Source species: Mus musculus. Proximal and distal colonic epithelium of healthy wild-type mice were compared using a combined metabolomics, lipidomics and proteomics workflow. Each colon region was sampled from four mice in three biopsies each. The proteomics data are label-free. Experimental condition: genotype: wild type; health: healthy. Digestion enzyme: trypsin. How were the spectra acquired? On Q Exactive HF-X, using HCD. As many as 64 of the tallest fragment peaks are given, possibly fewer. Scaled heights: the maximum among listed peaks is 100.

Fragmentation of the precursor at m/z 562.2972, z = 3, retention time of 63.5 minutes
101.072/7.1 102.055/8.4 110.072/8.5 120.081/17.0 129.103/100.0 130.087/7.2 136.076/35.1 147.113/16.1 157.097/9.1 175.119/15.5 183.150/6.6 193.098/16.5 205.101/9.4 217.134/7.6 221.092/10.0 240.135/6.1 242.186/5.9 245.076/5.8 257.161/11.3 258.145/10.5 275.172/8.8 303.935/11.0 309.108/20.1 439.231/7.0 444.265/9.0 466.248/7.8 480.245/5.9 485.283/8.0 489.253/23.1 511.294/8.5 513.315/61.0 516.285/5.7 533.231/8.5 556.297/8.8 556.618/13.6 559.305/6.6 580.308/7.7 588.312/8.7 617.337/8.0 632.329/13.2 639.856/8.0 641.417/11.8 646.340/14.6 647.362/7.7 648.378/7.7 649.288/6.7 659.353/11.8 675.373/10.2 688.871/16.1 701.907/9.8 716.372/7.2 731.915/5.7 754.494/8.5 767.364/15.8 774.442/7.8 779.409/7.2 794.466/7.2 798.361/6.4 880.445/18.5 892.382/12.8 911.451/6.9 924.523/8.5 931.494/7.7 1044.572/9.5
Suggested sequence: (pyro)-QQKAETELKELEQK
Reliability: 0.99
PTMs: cyclisation to pyroglutamate on the N-terminus; Formula: C72H121N19O27; Bond coverage: 8 of 13; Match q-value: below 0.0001; Taxon: Mus musculus; Observed mass: 1683.870 Da
Peak annotations:
101.072/7.1 [immonium Q] 102.055/8.4 [immonium E] 110.072/8.5 [n/a] 120.081/17.0 [n/a] 129.103/100.0 [y1-H2O] 130.087/7.2 [y1-NH3] 136.076/35.1 [n/a] 147.113/16.1 [y1] 157.097/9.1 [n/a] 175.119/15.5 [n/a] 183.150/6.6 [n/a] 193.098/16.5 [n/a] 205.101/9.4 [n/a] 217.134/7.6 [n/a] 221.092/10.0 [n/a] 240.135/6.1 [n/a] 242.186/5.9 [n/a] 245.076/5.8 [n/a] 257.161/11.3 [y2-H2O] 258.145/10.5 [y2-NH3] 275.172/8.8 [y2] 303.935/11.0 [n/a] 309.108/20.1 [n/a] 439.231/7.0 [b4] 444.265/9.0 [y7 2+] 466.248/7.8 [n/a] 480.245/5.9 [n/a] 485.283/8.0 [n/a] 489.253/23.1 [n/a] 511.294/8.5 [n/a] 513.315/61.0 [n/a] 516.285/5.7 [n/a] 533.231/8.5 [n/a] 556.297/8.8 [parent-H2O 3+] 556.618/13.6 [parent-NH3 3+] 559.305/6.6 [y9 2+] 580.308/7.7 [n/a] 588.312/8.7 [n/a] 617.337/8.0 [n/a] 632.329/13.2 [b11-H2O 2+] 639.856/8.0 [n/a] 641.417/11.8 [n/a] 646.340/14.6 [y5] 647.362/7.7 [n/a] 648.378/7.7 [n/a] 649.288/6.7 [n/a] 659.353/11.8 [y11 2+] 675.373/10.2 [n/a] 688.871/16.1 [n/a] 701.907/9.8 [n/a] 716.372/7.2 [n/a] 731.915/5.7 [n/a] 754.494/8.5 [n/a] 767.364/15.8 [n/a] 774.442/7.8 [y6] 779.409/7.2 [n/a] 794.466/7.2 [n/a] 798.361/6.4 [b7] 880.445/18.5 [n/a] 892.382/12.8 [n/a] 911.451/6.9 [b8] 924.523/8.5 [n/a] 931.494/7.7 [n/a] 1044.572/9.5 [n/a]